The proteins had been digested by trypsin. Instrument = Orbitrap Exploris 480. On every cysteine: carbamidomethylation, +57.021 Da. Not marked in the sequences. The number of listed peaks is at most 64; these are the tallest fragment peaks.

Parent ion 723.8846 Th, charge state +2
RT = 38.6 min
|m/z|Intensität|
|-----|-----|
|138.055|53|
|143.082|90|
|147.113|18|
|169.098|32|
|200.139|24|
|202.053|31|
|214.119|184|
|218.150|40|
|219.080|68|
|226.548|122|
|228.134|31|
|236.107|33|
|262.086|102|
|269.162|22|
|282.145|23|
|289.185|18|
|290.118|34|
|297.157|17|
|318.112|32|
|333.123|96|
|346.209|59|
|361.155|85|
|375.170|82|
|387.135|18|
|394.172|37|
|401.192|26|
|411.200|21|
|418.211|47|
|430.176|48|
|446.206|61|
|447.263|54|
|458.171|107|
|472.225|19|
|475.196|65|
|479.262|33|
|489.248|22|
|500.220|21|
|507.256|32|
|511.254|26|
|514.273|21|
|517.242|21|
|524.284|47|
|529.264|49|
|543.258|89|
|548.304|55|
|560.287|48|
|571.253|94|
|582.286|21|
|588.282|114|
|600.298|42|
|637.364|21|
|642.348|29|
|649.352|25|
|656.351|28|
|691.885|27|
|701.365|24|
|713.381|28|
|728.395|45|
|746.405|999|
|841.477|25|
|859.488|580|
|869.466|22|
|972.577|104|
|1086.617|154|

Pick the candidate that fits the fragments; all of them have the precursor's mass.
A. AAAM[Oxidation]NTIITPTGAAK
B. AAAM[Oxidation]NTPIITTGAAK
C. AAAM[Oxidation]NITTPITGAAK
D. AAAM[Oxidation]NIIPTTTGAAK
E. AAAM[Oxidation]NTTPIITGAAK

It is D, AAAM[Oxidation]NIIPTTTGAAK.

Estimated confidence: confident
Peak assignments:
| m/z | ion |
|---|---|
| 143.082 | b2 |
| 147.113 | y1 |
| 200.139 | y2-H2O |
| 214.119 | b3 |
| 218.150 | y2 |
| 219.080 | internal-AM[Oxidation] |
| 228.134 | internal-NI |
| 262.086 | internal-M[Oxidation]N |
| 289.185 | y3 |
| 290.118 | internal-AAM[Oxidation] |
| 297.157 | b4-CH4SO |
| 333.123 | internal-AM[Oxidation]N |
| 346.209 | y4 |
| 361.155 | b4 |
| 375.170 | internal-M[Oxidation]NI |
| 411.200 | b5-CH4SO |
| 446.206 | internal-AM[Oxidation]NI |
| 458.171 | b5-NH3 |
| 475.196 | b5 |
| 524.284 | b6-CH4SO |
| 529.264 | internal-PTTTGA |
| 548.304 | y6 |
| 560.287 | a6 |
| 571.253 | b6-NH3 |
| 588.282 | b6 |
| 637.364 | b7-CH4SO |
| 649.352 | y7 |
| 691.885 | parent-CH4SO(2+) |
| 701.365 | b7 |
| 728.395 | y8-H2O |
| 746.405 | y8 |
| 841.477 | y9-H2O |
| 859.488 | y9 |
| 972.577 | y10 |
| 1086.617 | y11 |